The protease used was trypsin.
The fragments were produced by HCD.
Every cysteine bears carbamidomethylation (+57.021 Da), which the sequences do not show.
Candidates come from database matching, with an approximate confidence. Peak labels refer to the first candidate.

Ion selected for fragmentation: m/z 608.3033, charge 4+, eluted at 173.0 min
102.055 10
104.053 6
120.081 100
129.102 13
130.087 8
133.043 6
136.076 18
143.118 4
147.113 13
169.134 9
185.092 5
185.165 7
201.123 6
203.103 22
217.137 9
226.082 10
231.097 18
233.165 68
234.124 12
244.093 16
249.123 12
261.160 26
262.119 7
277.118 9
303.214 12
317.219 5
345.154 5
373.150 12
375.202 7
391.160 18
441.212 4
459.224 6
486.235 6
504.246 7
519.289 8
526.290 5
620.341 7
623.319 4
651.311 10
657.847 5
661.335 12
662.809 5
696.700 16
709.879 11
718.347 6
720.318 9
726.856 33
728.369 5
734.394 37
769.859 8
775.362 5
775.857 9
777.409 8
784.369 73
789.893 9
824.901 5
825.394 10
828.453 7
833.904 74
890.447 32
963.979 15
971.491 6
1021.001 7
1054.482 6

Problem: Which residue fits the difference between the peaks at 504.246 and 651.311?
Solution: Gap 147.065: phenylalanine (F), residue mass 147.068.

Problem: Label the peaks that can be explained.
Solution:
102.055	Imm-E
104.053	Imm-M
120.081	Imm-F
129.102	y1-H2O
130.087	y1-NH3
133.043	Imm-C(cam)
147.113	y1
185.092	internal TT-H2O
203.103	internal TT
226.082	internal EN-H2O
233.165	a2
234.124	internal NF-CO
244.093	internal EN
249.123	internal FE-CO
261.160	b2
262.119	internal NF
277.118	internal FE
303.214	y2
373.150	internal FEN-H2O
375.202	internal NFL
391.160	internal FEN
459.224	internal LVDM
486.235	b4-H2O
504.246	b4
519.289	y4
620.341	y5
623.319	a5
651.311	b5
661.335	y11 2+
718.347	y12-NH3 2+
726.856	y12 2+
775.362	y13-H2O 2+
775.857	y13-NH3 2+
784.369	y13 2+
824.901	y14-H2O 2+
825.394	y14-NH3 2+
833.904	y14 2+
890.447	y15 2+
963.979	y16 2+
1021.001	y17 2+

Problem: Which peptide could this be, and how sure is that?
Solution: LFENFLVDMARVCNTTTDRK (very strong, 99%)

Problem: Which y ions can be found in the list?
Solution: y1, y2, y4, y5, y11, y12, y13, y14, y15, y16 and y17.

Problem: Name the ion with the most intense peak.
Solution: The m/z 120.081 peak is Imm-F, meaning the immonium ion of phenylalanine.

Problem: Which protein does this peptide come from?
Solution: Inositol 1,4,5-trisphosphate-gated calcium channel ITPR2 (ITPR2, Q14571), residues 1450 to 1469.